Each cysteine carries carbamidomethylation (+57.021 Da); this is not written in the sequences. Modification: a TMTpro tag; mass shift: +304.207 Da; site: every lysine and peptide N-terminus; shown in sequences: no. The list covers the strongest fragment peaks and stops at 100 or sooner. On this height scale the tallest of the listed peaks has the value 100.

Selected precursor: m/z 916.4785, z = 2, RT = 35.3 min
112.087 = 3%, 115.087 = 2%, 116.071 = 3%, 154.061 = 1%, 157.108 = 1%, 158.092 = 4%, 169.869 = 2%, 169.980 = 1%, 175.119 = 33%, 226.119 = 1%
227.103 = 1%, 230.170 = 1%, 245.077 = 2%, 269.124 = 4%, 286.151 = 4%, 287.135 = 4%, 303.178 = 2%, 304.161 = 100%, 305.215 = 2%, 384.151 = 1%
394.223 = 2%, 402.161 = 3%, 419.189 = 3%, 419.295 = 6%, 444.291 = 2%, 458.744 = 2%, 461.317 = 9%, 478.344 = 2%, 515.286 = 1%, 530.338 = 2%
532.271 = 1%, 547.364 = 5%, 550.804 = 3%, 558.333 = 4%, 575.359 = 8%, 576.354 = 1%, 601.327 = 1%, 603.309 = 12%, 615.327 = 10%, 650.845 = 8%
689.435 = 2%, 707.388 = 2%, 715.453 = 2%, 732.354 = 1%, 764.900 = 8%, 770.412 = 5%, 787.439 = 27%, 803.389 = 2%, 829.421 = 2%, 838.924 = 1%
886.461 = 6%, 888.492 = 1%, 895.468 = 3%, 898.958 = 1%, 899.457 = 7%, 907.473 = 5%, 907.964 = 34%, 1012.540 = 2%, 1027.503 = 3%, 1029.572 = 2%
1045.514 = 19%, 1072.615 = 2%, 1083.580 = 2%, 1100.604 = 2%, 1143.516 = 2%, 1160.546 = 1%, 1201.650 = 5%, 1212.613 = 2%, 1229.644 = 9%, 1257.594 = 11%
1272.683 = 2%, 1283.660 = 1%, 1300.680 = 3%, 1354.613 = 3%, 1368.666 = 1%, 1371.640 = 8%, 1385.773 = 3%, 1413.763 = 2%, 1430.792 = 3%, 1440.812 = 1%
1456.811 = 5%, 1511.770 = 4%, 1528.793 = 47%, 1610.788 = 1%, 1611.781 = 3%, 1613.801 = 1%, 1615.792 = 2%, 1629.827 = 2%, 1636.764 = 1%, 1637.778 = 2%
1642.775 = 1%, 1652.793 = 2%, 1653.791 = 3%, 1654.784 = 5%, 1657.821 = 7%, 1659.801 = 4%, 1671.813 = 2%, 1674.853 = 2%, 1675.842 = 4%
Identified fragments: 175.119 (y1 +R) | 304.161 (y2 +E) | 419.189 (y3 +D) | 532.271 (y4 +L) | 603.309 (y5 +A) | 732.354 (y6 +E) | 803.389 (y7 +A) | 458.744 (y8++ +L) | 1045.514 (y9 +E) | 1160.546 (y10 +D) | 1257.594 (y11 +P) | 1371.640 (y12 +N) | 461.317 (b1 +R) | 575.359 (b2 +N) | 787.439 (b4 +PD) | 1029.572 (b6 +EL) | 515.286 (b6++) | 1100.604 (b7 +A) | 550.804 (b7++) | 1229.644 (b8 +E) | 615.327 (b8++) | 1300.680 (b9 +A) | 650.845 (b9++) | 1413.763 (b10 +L) | 707.388 (b10++) | 1528.793 (b11 +D) | 764.900 (b11++) | 1657.821 (b12 +E) | 829.421 (b12++) | 157.108 (y1-H2O) | 158.092 (y1-NH3) | 286.151 (y2-H2O) | 287.135 (y2-NH3) | 402.161 (y3-NH3) | 1027.503 (y9-H2O) | 1143.516 (y10-NH3) | 1354.613 (y12-NH3) | 558.333 (b2-NH3) | 770.412 (b4-NH3) | 899.457 (b5-NH3) | 1012.540 (b6-NH3) | 1083.580 (b7-NH3) | 1212.613 (b8-NH3) | 1283.660 (b9-NH3) | 1511.770 (b11-NH3) | 547.364 (a2) | 1201.650 (a8) | 1272.683 (a9) | 1385.773 (a10) | 907.473 (precursor-H2O++) | 907.964 (precursor-NH3++) | 245.077 (DE internal) | 112.087 (immonium R-NH3) | 305.215 (intact tag)
Call: RNPDELAEALDER
How sure: confident, 99%
Modified residues: only the fixed ones; Calculated mass: 1830.9396 Da; Share of listed intensity explained: 82%; Cleavages seen: 12 of 12; Protein's organism: Homo sapiens; Residues whose order the peaks leave open: none

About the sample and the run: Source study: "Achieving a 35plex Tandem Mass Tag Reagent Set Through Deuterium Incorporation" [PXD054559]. Organism: Homo sapiens. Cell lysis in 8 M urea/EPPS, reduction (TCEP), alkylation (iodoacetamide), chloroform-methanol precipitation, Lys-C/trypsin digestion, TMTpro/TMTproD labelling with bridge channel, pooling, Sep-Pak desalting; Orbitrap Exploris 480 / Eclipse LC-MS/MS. The protease here was trypsin. The spectra were recorded with HCD fragmentation.